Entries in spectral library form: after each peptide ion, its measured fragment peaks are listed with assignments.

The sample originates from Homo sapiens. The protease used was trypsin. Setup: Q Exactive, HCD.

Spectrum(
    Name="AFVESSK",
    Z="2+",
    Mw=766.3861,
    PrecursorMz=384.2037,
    peaks=[
    (120.082, 63, "imm. F"),
    (129.104, 65, "y1-H2O"),
    (130.087, 18, "y1-NH3"),
    (136.077, 18),
    (141.103, 12),
    (147.114, 24, "y1"),
    (158.094, 16),
    (169.099, 10),
    (169.135, 15),
    (175.121, 100),
    (177.104, 11),
    (180.103, 12),
    (186.125, 10),
    (191.119, 32, "a2"),
    (192.345, 8),
    (192.366, 8),
    (192.384, 8),
    (197.130, 8),
    (234.147, 9, "y2"),
    (240.136, 8),
    (253.168, 8),
    (257.163, 13),
    (258.145, 15),
    (274.190, 8),
    (275.173, 8),
    (288.205, 22),
    (321.181, 15, "y3"),
    (325.190, 8),
    (450.224, 9, "y4"),
    (451.232, 19),
    (471.296, 23),
    (474.952, 11),
    (475.034, 10),
    (486.344, 15),
    (488.861, 8),
    (549.291, 27, "y5"),
    (557.382, 16),
    (650.364, 8),
    (654.432, 17),
    (735.393, 9)
]
)
Estimated confidence: confident

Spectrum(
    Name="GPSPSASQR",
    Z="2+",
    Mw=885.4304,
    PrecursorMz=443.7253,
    peaks=[
    (127.088, 38, "a2"),
    (129.103, 6),
    (155.083, 49, "b2"),
    (157.099, 10, "int. PS-CO"),
    (167.057, 6),
    (175.120, 13, "y1"),
    (185.093, 12, "int. PS"),
    (191.551, 4),
    (191.570, 4),
    (191.588, 4),
    (197.093, 12),
    (215.141, 5),
    (224.104, 6, "b3-H2O"),
    (242.115, 22, "b3"),
    (254.115, 5),
    (258.101, 7),
    (267.111, 6),
    (275.127, 8),
    (323.172, 37, "y6++"),
    (357.683, 19, "y7-H2O++"),
    (359.030, 24),
    (390.213, 13, "y3"),
    (461.249, 20, "y4"),
    (473.015, 6),
    (473.092, 6),
    (473.156, 4),
    (489.261, 6),
    (530.272, 6, "y5-H2O"),
    (548.282, 48, "y5"),
    (558.266, 8),
    (586.300, 12),
    (627.327, 5, "y6-H2O"),
    (628.311, 6, "y6-NH3"),
    (645.335, 100, "y6"),
    (697.334, 7),
    (714.356, 12, "y7-H2O"),
    (715.350, 7),
    (732.368, 49, "y7"),
    (734.922, 5),
    (811.413, 27, "y8-H2O")
]
)
Estimated confidence: confident

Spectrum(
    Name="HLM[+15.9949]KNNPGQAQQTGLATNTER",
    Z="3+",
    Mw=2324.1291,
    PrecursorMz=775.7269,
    peaks=[
    (129.103, 10),
    (175.120, 36, "y1"),
    (191.894, 23),
    (191.918, 26),
    (191.936, 20),
    (191.951, 10),
    (223.157, 43, "a2"),
    (251.152, 69, "b2"),
    (283.142, 29, "int. PGQ"),
    (405.214, 21, "y3"),
    (463.241, 19),
    (473.913, 31),
    (473.984, 17),
    (489.238, 16),
    (510.245, 17, "b9-NH3++"),
    (519.259, 24, "y4"),
    (562.790, 10),
    (618.307, 20, "b11++"),
    (620.304, 40, "y5"),
    (674.322, 16, "y6-NH3"),
    (690.371, 11, "b6-CH4SO"),
    (691.344, 65, "y6"),
    (735.199, 24),
    (754.375, 28, "b6"),
    (777.404, 62, "y15-H2O++"),
    (777.890, 19, "y15-NH3++"),
    (786.404, 20, "y15++"),
    (786.896, 20),
    (804.424, 20, "y7"),
    (861.448, 100, "y8"),
    (928.917, 16),
    (962.498, 91, "y9"),
    (1036.493, 10, "b9"),
    (1073.531, 21, "y10-NH3"),
    (1090.558, 55, "y10"),
    (1201.592, 24, "y11-NH3"),
    (1218.625, 23, "y11"),
    (1219.617, 28),
    (1289.648, 23, "y12"),
    (1290.666, 25)
]
)
Estimated confidence: confident